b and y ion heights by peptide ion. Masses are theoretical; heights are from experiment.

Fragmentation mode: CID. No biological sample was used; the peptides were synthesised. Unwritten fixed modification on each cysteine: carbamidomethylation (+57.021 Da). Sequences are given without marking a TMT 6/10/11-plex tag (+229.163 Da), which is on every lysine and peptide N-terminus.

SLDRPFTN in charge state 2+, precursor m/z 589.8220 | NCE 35
[234.11]=4.0 <y2>
[317.20]=6.0 <b1>
[351.21]=17.0 <b4^2>
[381.18]=4.0 <y3>
[399.74]=1.0 <b5^2>
[430.29]=7.0 <b2>
[431.72]=1.0 <y7^2>
[473.27]=8.0 <b6^2>
[478.23]=10.0 <y4>
[523.80]=30.0 <b7^2>
[545.31]=100.0 <b3>
[634.33]=39.0 <y5>
[701.41]=12.0 <b4>
[749.36]=4.0 <y6>
[798.47]=5.0 <b5>
[862.44]=6.0 <y7>
[945.54]=1.0 <b6>

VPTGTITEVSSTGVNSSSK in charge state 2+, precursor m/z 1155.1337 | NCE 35
[329.24]=10.0 <b1>
[376.28]=15.0 <y1>
[426.29]=2.0 <b2>
[463.31]=9.0 <y2>
[527.34]=6.0 <b3>
[550.34]=8.0 <y3>
[584.36]=3.0 <b4>
[637.37]=21.0 <y4>
[641.35]=3.0 <y11^2>
[685.41]=15.0 <b5>
[751.41]=42.0 <y5>
[798.49]=15.0 <b6>
[850.48]=8.0 <y6>
[899.54]=13.0 <b7>
[907.50]=44.0 <y7>
[942.49]=1.0 <y17^2>
[991.02]=55.0 <y18^2>
[1008.55]=25.0 <y8>
[1028.58]=42.0 <b8>
[1095.58]=34.0 <y9>
[1127.65]=44.0 <b9>
[1182.62]=100.0 <y10>
[1214.68]=15.0 <b10>
[1281.68]=43.0 <y11>
[1301.71]=5.0 <b11>
[1402.76]=3.0 <b12>
[1410.73]=21.0 <y12>
[1459.78]=4.0 <b13>
[1511.78]=37.0 <y13>
[1558.85]=17.0 <b14>
[1624.86]=13.0 <y14>
[1672.90]=6.0 <b15>
[1725.91]=5.0 <y15>
[1782.93]=9.0 <y16>
[1846.96]=2.0 <b17>
[1883.98]=3.0 <y17>
[1933.99]=4.0 <b18>
[1981.03]=79.0 <y18>

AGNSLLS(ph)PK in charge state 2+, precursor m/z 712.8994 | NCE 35
[301.21]=1.0 <b1>
[358.23]=1.0 <b2>
[376.28]=10.0 <y1>
[377.21]=2.0 <y4^2>
[472.27]=7.0 <b3>
[473.33]=100.0 <y2>
[559.30]=4.0 <b4>
[640.33]=4.0 <y3>
[672.39]=28.0 <b5>
[753.41]=1.0 <y4>
[785.47]=7.0 <b6>
[866.49]=1.0 <y5>
[952.47]=2.0 <b7>
[953.53]=2.0 <y6>
[1067.57]=1.0 <y7>

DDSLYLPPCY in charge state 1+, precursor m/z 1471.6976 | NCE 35
[460.22]=7.0 <b2>
[536.22]=8.0 <y4>
[547.26]=7.0 <b3>
[660.34]=14.0 <b4>
[823.40]=52.0 <b5>
[936.49]=100.0 <b6>
[1033.54]=5.0 <b7>
[1290.62]=3.0 <b9>

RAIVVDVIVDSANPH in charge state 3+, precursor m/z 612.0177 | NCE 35
[253.13]=14.0 <y2>
[335.23]=2.0 <b4^2>
[367.17]=2.0 <y3>
[370.17]=1.0 <y7^2>
[384.77]=4.0 <b5^2>
[386.27]=2.0 <b1>
[426.71]=2.0 <y8^2>
[438.21]=2.0 <y4>
[442.28]=60.0 <b6^2>
[457.31]=3.0 <b2>
[476.25]=1.0 <y9^2>
[491.82]=28.0 <b7^2>
[525.24]=15.0 <y5>
[533.76]=4.0 <y10^2>
[548.36]=27.0 <b8^2>
[570.39]=2.0 <b3>
[583.30]=10.0 <y11^2>
[597.89]=39.0 <b9^2>
[640.27]=13.0 <y6>
[655.41]=49.0 <b10^2>
[669.46]=3.0 <b4>
[689.37]=4.0 <y13^2>
[698.92]=17.0 <b11^2>
[734.44]=17.0 <b12^2>
[739.34]=16.0 <y7>
[768.53]=5.0 <b5>
[791.46]=100.0 <b13^2>
[839.99]=28.0 <b14^2>
[852.42]=8.0 <y8>
[883.56]=4.0 <b6>
[951.49]=7.0 <y9>
[982.62]=6.0 <b7>
[1066.52]=5.0 <y10>
[1095.71]=4.0 <b8>

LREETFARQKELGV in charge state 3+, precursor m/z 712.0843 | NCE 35
[343.25]=4.3 <b1>
[379.22]=2.1 <b4^2>
[499.36]=8.5 <b2>
[503.28]=2.1 <b6^2>
[529.83]=4.3 <y7^2>
[538.80]=4.3 <b7^2>
[565.35]=6.4 <y8^2>
[616.85]=100.0 <b8^2>
[628.40]=12.8 <b3>
[638.88]=14.9 <y9^2>
[680.88]=23.4 <b9^2>
[689.41]=53.2 <y10^2>
[753.93]=21.3 <y11^2>
[757.44]=19.2 <b4>
[774.49]=8.5 <y5>
[818.45]=17.0 <y12^2>
[896.50]=4.3 <y13^2>
[902.55]=10.6 <y6>
[924.03]=4.3 <b11^2>
[980.57]=46.8 <b12^2>
[1005.56]=2.1 <b6>
[1009.08]=2.1 <b13^2>
[1076.59]=2.1 <b7>